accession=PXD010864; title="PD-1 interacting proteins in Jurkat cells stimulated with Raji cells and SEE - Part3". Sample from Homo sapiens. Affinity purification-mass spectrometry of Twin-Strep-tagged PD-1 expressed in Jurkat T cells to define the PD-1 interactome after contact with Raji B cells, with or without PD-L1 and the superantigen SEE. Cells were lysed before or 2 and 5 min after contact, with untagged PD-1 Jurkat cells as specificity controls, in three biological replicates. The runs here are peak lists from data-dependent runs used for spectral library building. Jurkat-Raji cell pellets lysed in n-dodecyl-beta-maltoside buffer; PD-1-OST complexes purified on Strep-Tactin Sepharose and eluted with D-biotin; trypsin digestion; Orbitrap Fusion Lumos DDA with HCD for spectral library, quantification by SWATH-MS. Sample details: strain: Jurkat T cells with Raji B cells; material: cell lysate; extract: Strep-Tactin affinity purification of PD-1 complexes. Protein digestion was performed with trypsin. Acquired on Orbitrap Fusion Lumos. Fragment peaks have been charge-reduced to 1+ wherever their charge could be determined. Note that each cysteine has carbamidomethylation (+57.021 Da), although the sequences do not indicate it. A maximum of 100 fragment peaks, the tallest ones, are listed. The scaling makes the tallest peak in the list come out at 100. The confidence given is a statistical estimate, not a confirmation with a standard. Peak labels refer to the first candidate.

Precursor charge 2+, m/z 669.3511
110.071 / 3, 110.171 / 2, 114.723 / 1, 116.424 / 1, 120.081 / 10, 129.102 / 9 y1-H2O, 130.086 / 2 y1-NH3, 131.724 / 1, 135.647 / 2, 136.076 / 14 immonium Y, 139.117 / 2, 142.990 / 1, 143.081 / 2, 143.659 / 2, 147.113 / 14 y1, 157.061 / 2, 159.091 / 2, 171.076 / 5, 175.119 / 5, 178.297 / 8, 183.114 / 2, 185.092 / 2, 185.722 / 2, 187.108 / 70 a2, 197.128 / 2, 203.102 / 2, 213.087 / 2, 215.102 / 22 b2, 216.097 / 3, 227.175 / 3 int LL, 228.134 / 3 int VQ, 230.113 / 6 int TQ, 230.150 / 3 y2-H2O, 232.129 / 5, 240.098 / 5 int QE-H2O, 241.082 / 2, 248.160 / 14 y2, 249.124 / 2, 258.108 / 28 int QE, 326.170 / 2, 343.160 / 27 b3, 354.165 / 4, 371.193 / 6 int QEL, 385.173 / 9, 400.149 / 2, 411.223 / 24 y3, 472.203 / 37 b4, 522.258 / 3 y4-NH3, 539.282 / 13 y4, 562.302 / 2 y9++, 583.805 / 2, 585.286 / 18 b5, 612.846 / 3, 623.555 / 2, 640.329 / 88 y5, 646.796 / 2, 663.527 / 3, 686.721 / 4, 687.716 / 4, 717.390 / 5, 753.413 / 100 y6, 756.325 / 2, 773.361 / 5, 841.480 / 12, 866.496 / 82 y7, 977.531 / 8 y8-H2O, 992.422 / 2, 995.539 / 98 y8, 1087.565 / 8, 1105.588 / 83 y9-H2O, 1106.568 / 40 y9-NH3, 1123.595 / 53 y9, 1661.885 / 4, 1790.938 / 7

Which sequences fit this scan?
{"DVQELLTQYTK": "near certain, 99%"}

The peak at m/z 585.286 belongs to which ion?
That's b5 at m/z 585.286, in other words the first 5 residues (DVQEL), charge 1+.

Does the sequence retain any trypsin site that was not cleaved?
The peptide contains none.